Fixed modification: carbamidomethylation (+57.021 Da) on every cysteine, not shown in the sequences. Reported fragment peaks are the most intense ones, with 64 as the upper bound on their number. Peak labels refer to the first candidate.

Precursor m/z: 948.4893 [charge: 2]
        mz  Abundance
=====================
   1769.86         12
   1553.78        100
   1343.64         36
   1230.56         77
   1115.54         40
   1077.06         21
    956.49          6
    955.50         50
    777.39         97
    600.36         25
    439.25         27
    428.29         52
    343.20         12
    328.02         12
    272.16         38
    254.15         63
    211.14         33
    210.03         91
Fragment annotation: 428.29 y4 | 955.50 y9 | 1115.54 y10 | 1230.56 y11 | 1343.64 y12 | 1553.78 y14 | 777.39 y14++ | 272.16 b3 | 343.20 b4 | 254.15 b3-H2O | 211.14 internal PL | 439.25 internal PLID
Interpretation: ISAAPLIDCPACQAPALK
Confidence: strong
Chemical formula: C82H138N22O25S2
Theoretical neutral mass: 1894.9645 Da
Precursor error: -0.2 ppm
Intensity explained: 79%
Backbone bonds with an ion: 7 of 17
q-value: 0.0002
Source protein: Putative regulatory protein FmdB zinc ribbon domain-containing protein (PP_1212, Q88NJ5)
Observed mass: 1894.964 Da
Stretches of unproven order: I1-A3, P5-L6, P10-A14, P15-K18

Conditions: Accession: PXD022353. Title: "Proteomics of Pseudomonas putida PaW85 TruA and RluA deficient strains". Sampled organism(s): Pseudomonas putida KT2440. The sample: strain: PaW85 (KT2440 isogenic); material: whole cells; genotype: truA deletion; medium: M9 glucose + casamino acids; time: mid-log phase. The enzyme used for digestion was trypsin. Recorded on LTQ Orbitrap XL.